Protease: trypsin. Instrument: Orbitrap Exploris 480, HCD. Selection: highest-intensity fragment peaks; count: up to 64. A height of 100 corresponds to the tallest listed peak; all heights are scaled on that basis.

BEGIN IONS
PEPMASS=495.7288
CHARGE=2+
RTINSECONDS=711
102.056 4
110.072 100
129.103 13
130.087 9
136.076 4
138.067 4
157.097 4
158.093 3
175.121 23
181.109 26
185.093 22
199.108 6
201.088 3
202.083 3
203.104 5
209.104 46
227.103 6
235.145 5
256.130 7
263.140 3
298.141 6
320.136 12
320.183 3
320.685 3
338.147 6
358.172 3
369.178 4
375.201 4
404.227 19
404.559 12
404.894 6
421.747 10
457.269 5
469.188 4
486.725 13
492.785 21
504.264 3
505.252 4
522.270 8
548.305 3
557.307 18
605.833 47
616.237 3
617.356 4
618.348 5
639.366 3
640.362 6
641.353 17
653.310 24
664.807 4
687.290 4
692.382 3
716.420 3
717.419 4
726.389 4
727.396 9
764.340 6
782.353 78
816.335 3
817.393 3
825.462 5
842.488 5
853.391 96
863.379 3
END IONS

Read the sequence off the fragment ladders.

With m/z 495.7288 and charge 2+, the precursor has a neutral mass of 989.443 Da.

y ladder, starting at 19.018 for water plus a proton, read from the C-terminus:
y1 175.121: +156.103 = R
y3 375.201: +200.080 = a gap (could be A + E, or C + P, in either order)
y4 522.270: +147.069 = F
y5 653.310: +131.040 = M
y6 782.353: +129.043 = E
y7 853.391: +71.038 = A
Difference between MH+ and the last y ion: 137.06 = H

The b series is read from the N-terminus and starts from a proton (1.007):
b2 209.104: +208.097 = a gap (could be A + H, in either order)
b3 338.147: +129.043 = E
b4 469.188: +131.041 = M
b6 687.290: +218.102 = a gap (could be A + F, in either order)
b7 816.335: +129.045 = E
Going from the last b ion to the whole peptide (MH+ minus water): 156.10 = R

Given the precursor mass, the b ion at 687.290 and the y ion at 375.201 break bonds that are 71.03 apart: A

So the match is HAEMFAER, and its mass works out to 989.439 Da.

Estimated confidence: high
What each peak is:
175.121: y1 +R
375.201: y3 +AE
522.270: y4 +F
653.310: y5 +M
782.353: y6 +E
853.391: y7 +A
209.104: b2 +HA
338.147: b3 +E
469.188: b4 +M
687.290: b6 +FA
816.335: b7 +E
158.093: y1-17
358.172: y3-17
504.264: y4-18
764.340: y6-18
320.136: b3-18
181.109: a2
486.725: parent-18^2+
201.088: int AE
102.056: imm(E)
110.072: imm(H)